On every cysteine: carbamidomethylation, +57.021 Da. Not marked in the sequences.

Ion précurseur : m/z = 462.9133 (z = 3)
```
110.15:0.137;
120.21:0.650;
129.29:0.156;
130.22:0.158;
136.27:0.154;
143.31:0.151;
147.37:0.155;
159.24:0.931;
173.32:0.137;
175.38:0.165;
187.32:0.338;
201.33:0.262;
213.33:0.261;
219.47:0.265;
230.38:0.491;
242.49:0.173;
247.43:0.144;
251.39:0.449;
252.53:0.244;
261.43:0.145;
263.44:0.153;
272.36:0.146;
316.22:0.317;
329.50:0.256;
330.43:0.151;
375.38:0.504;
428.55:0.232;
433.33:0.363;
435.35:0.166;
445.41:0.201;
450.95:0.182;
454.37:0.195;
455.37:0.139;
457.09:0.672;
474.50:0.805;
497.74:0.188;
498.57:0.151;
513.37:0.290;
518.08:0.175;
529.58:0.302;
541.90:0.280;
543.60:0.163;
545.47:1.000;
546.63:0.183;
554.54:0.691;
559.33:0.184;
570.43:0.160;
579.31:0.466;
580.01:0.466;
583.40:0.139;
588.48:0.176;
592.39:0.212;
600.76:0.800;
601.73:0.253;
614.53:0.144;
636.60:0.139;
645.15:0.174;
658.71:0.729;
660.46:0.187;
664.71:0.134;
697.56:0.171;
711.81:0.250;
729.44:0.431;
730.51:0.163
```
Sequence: AASGEELALAVAER
Assignment confidence: 0.99
Mods: none
Theoretical neutral mass: 1385.7151 Da
Precursor mass error: +2.2 ppm
Share of listed intensity explained: 25%
Cleavages seen: 5 of 13
Ions assigned: b(2) at 143.31, y(1) at 175.38, b(3) at 230.38, y(3) at 375.38, y(4) at 474.50, y(5) or b(6) at 545.47, y(11)^2 at 579.31, y(6) or y(13)^2 at 658.71, b(8) or y(7) at 729.44

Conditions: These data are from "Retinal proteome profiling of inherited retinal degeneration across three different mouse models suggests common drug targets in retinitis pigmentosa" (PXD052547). The sample comes from Mus musculus. The protease used was trypsin. Run on Orbitrap Fusion Lumos, fragmented with HCD. Fragment masses are of low resolution, good to about 0.5 m/z.